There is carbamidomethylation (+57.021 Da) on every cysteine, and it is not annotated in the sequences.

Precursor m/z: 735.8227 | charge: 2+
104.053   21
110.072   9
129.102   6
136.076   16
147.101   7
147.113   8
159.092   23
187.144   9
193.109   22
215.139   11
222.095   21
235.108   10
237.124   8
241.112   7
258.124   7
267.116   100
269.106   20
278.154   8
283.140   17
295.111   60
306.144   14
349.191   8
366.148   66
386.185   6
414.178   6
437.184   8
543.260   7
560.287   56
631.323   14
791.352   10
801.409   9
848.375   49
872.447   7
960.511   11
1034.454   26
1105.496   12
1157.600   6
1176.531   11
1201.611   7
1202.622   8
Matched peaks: a2 at 267.116; b3 at 366.148; b2 at 295.111; y5 at 560.287; y8 at 848.375; y9 at 1034.454; Imm-W at 159.092; Imm-M at 104.053; internal-APN at 283.140; Imm-Y at 136.076; y6 at 631.323; internal-YAA at 306.144; y10 at 1105.496; y11 at 1176.531; internal-YA at 235.108; y7 at 791.352; y1 at 147.113; y2 at 278.154; b4 at 437.184; y3 at 349.191; internal-AW at 258.124; y5-NH3 at 543.260; internal-PNAM at 414.178; y1-H2O at 129.102; internal-AAWG at 386.185
Peptide call: MYAAWGCAPNAMK (high, 99%)
Formula: C64H95N17O17S3
Calculated monoisotopic mass: 1469.6254 Da
Bond coverage: 10 of 12
Source protein: Flagellar associated protein (CHLRE_14g614850v5, A0A2K3CXH6)
Position in protein: 562-574
Order not shown by the fragments: M1-Y2, P9-N10

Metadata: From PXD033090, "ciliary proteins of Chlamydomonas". Sample organism: Chlamydomonas reinhardtii. The sample: strain: 21gr (CC-1690, mt+); genotype: wild type; material: cilia. Cleavage enzyme: trypsin. Acquisition details: instrument Q Exactive HF, fragmentation HCD.